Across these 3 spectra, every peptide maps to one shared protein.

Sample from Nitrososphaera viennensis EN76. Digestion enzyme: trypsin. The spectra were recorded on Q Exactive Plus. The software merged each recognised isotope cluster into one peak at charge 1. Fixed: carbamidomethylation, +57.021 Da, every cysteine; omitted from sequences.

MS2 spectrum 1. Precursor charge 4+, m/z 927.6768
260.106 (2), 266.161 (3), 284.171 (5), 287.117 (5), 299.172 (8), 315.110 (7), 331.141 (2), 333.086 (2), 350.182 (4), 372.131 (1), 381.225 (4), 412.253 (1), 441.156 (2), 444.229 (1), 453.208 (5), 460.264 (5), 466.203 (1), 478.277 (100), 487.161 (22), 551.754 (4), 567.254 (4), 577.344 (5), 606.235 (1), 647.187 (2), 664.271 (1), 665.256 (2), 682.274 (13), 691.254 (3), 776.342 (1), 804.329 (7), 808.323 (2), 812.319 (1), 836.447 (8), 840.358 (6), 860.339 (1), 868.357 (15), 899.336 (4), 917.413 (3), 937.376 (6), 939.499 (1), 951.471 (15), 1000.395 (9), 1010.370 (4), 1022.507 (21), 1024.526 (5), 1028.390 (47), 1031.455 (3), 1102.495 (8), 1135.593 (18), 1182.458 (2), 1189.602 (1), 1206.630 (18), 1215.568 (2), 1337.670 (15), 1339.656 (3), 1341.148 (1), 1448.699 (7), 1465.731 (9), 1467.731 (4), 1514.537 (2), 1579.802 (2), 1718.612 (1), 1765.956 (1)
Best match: TDVHNDWCPGCGDFGILNAIQMALADMQVPPHK (very high)
Ions assigned: 260.106 = int(QM) | 266.161 = y2-H2O | 284.171 = y2 | 299.172 = int(LNA) | 315.110 = int(CPG) | 331.141 = int(QMA) | 333.086 = int(CGD) | 372.131 = int(PGCG) | 381.225 = y3 | 412.253 = int(ILNA) | 444.229 = int(AIQM) | 453.208 = b4 | 460.264 = y4-H2O | 466.203 = int(DVHN) | 478.277 = y4 | 487.161 = int(PGCGD) | 567.254 = b5 | 577.344 = y5 | 664.271 = b6-H2O | 665.256 = b6-NH3 | 682.274 = b6 | 691.254 = b12-H2O^2 | 836.447 = y7 | 840.358 = a7 | 868.357 = b7 | 951.471 = y8 | 1000.395 = a8 | 1010.370 = b8-H2O | 1022.507 = y9 | 1028.390 = b8 | 1135.593 = y10 | 1182.458 = b10 | 1189.602 = y11-NH3 | 1206.630 = y11 | 1337.670 = y12 | 1448.699 = y13-NH3 | 1465.731 = y13 | 1514.537 = b13 | 1718.612 = b15

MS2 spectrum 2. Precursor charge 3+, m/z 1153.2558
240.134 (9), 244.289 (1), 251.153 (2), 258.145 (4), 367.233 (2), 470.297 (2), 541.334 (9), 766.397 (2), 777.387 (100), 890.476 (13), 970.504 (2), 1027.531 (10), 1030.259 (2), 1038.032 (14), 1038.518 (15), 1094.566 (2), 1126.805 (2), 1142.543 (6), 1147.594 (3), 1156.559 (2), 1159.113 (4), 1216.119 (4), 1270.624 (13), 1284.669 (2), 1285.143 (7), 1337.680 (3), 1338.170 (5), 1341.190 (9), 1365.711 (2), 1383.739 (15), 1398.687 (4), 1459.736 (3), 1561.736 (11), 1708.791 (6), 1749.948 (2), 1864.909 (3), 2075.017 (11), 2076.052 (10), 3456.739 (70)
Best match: VIEKANEWGDKIPIGVFYQNEHIPTFQER (very high)
Ions assigned: 240.134 = int(EK-H2O) | 258.145 = int(EK) | 367.233 = int(PIGV) | 470.297 = b4 | 541.334 = b5 | 766.397 = b7-H2O | 777.387 = y6 | 890.476 = y7 | 970.504 = b8 | 1027.531 = b9 | 1038.032 = y17^2 | 1094.566 = b19^2 | 1142.543 = b10 | 1147.594 = parent-NH3^3 | 1156.559 = y9 | 1216.119 = b21^2 | 1270.624 = b11 | 1284.669 = b22^2 | 1337.680 = y22^2 | 1341.190 = b23^2 | 1365.711 = b12-H2O | 1383.739 = b12 | 1398.687 = y11 | 1561.736 = y12 | 1708.791 = y13 | 1749.948 = b16 | 1864.909 = y15 | 2075.017 = y17

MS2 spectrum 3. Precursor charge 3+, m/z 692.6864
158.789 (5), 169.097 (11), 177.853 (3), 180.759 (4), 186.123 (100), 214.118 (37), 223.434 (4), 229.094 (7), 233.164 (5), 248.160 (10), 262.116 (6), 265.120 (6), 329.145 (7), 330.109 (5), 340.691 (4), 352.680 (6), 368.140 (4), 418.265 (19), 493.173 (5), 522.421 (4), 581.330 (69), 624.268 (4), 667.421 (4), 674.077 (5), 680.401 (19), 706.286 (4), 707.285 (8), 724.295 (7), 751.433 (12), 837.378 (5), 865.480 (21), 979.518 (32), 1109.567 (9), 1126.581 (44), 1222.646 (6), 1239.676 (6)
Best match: NVDMTYIIFNNAVYGLTK (very high)
Ions assigned: 186.123 = a2 | 214.118 = b2 | 229.094 = int(NN) | 248.160 = y2 | 262.116 = int(FN) | 265.120 = int(TY) | 329.145 = b3 | 418.265 = y4 | 581.330 = y5 | 680.401 = y6 | 706.286 = b6-H2O | 724.295 = b6 | 751.433 = y7 | 837.378 = b7 | 865.480 = y8 | 979.518 = y9 | 1109.567 = y10-NH3 | 1126.581 = y10 | 1222.646 = y11-NH3 | 1239.676 = y11

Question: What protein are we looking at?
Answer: 2:oxoacid-ferredoxin oxidoreductase, beta subunit (NVIE_029490, A0A060HW13).

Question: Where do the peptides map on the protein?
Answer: TDVHNDWCPGCGDFGILNAIQMALADMQVPPHK (10-42), NVDMTYIIFNNAVYGLTK (111-128), VIEKANEWGDKIPIGVFYQNEHIPTFQER (254-282).

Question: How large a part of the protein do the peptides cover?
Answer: 80 of 325 residues; coverage 25%.